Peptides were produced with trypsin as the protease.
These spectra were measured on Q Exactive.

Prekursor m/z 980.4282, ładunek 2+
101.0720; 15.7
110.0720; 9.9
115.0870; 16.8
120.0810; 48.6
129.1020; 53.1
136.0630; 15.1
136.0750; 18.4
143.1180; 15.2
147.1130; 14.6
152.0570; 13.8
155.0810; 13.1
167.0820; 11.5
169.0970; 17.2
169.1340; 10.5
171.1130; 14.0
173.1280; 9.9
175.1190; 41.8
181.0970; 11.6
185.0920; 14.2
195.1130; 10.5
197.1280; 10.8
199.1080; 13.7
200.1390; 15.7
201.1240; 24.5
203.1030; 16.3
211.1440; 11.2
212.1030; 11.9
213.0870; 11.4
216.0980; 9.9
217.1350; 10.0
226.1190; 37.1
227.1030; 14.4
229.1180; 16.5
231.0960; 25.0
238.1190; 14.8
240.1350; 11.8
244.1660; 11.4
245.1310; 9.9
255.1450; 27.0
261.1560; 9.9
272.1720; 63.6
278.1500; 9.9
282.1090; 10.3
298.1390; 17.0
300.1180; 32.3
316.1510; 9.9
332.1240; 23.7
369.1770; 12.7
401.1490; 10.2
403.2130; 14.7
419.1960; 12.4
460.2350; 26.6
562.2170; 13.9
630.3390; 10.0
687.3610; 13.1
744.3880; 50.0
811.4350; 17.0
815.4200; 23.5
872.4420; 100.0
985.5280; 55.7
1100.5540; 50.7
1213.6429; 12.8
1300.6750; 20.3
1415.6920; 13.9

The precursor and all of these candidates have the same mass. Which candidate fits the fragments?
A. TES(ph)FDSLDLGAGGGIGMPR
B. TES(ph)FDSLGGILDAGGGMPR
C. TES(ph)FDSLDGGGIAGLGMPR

A = TES(ph)FDSLDLGAGGGIGMPR. Matches (b and y ions) = 15 for A, 9 for B and 11 for C.

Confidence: fairly confident
Fragment annotation:
872.4420: y10
272.1720: y2
985.5280: y11
1100.5540: y12
744.3880: y8
120.0810: imm(F)
175.1190: y1
300.1180: b3-H3PO4
255.1450: y2-NH3
460.2350: y4
231.0960: b2
201.1240: internal-SL
815.4200: y9
1300.6750: y14
298.1390: internal-DSL-H2O
229.1180: internal-LD
203.1030: a2
143.1180: internal-LG-CO
403.2130: y3
171.1130: internal-LG
562.2170: b5-H3PO4
1415.6920: y15
687.3610: y7
1213.6429: y13
213.0870: b2-H2O
630.3390: y6
173.1280: internal-SL-CO
316.1510: internal-DSL